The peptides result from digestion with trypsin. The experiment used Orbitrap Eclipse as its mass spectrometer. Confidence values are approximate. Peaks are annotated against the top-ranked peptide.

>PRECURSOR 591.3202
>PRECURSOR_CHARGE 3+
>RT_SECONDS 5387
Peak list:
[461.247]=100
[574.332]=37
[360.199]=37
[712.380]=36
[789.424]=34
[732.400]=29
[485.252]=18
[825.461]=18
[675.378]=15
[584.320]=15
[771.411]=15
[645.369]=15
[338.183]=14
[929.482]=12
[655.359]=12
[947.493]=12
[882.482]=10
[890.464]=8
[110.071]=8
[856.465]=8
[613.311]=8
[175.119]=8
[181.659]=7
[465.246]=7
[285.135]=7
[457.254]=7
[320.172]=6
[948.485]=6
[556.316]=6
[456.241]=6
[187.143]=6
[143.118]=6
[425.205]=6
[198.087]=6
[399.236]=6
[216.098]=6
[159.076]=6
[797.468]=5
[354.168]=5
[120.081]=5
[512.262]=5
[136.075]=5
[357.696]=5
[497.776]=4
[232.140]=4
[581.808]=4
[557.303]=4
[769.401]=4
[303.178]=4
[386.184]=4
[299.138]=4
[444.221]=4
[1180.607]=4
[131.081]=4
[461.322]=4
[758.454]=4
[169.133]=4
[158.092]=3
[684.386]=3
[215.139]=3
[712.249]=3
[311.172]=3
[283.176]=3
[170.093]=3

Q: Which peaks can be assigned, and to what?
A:
- 175.119: y1 +R
- 232.140: y2 +G
- 303.178: y3 +A
- 360.199: y4 +G
- 461.247: y5 +T
- 574.332: y6 +I
- 675.378: y7 +T
- 732.400: y8 +G
- 789.424: y9 +G
- 890.464: y10 +T
- 947.493: y11 +G
- 338.183: b3 +VTH
- 485.252: b4 +F
- 584.320: b5 +V
- 655.359: b6 +A
- 712.380: b7 +G
- 825.461: b8 +I
- 882.482: b9 +G
- 158.092: y1-NH3
- 444.221: y5-NH3
- 556.316: y6-H2O
- 557.303: y6-NH3
- 357.696: y8-H2O^2
- 771.411: y9-H2O
- 929.482: y11-H2O
- 465.246: y11-H2O^2
- 320.172: b3-H2O
- 1180.607: b13-H2O
- 457.254: a4
- 684.386: a7
- 797.468: a8
- 131.081: internal-GT-CO
- 159.076: internal-GT
- 187.143: internal-TI-CO
- 198.087: internal-GTG-H2O
- 215.139: internal-TI
- 216.098: internal-GTG
- 285.135: internal-HF
- 386.184: internal-THF
- 110.071: imm. H
- 120.081: imm. F

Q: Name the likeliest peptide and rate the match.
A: VTHFVAGIGTGGTITGAGR (99%)

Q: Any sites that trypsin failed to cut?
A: No site was missed.

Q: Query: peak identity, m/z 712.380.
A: mz=712.380; ion=b7; description=the first 7 residues (VTHFVAG), charge 1+

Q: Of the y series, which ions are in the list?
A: y1, y2, y3, y4, y5, y6, y7, y8, y9, y10 and y11.

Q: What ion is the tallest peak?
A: mz=461.247; ion=y5; description=the last 5 residues (TGAGR), charge 1+